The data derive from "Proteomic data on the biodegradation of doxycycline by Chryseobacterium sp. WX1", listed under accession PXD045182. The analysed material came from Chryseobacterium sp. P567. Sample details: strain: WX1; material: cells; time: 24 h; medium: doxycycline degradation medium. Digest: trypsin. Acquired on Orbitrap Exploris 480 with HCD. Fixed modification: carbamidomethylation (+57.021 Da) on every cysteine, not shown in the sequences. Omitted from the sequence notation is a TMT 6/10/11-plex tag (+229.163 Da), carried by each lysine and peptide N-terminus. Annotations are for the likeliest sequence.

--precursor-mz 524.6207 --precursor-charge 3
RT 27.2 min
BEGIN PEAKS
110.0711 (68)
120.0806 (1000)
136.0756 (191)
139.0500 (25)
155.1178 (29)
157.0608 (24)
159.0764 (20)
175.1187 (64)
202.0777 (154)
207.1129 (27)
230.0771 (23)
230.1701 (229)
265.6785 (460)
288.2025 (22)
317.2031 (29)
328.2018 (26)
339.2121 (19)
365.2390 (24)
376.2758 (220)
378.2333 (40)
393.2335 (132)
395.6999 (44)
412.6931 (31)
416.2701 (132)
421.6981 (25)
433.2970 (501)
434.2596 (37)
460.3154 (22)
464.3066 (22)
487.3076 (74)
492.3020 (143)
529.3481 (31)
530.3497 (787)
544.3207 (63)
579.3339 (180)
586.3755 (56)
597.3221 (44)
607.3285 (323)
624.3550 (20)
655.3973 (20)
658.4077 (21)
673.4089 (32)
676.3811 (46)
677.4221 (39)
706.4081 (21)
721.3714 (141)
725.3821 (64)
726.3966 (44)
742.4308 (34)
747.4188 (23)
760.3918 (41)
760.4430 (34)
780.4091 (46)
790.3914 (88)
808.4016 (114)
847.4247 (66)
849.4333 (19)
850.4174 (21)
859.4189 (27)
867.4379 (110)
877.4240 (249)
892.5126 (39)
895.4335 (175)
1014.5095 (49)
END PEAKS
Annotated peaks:
y1 +K	376.28
y2 +G	433.30
y3 +P	530.35
y3^2	265.68
y4 +F	677.42
y4^2	339.21
b1 +Y	393.23
b2 +V	492.30
b3 +D	607.33
b4 +N	721.37
b5 +S	808.40
b6 +S	895.43
y2-17	416.27
y5-17	747.42
b5-18	790.39
b6-18	877.42
a1	365.24
a2	464.31
a3	579.33
a5	780.41
a6	867.44
internal DN	230.08
imm(F)	120.08
imm(Y)	136.08
cleaved tag	230.17
Top hit: YVDNSSFPGK
Match probability: 0.99
Modified residues: only the fixed ones
Calculated monoisotopic mass: 1570.8397 Da
Matched intensity: 78%
Backbone bonds with an ion: 9 of 9
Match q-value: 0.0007
Protein match: Uncharacterized protein (EU348_01525, A0A411DHS6)
Location: 161-170
Neutral mass: 1570.840 Da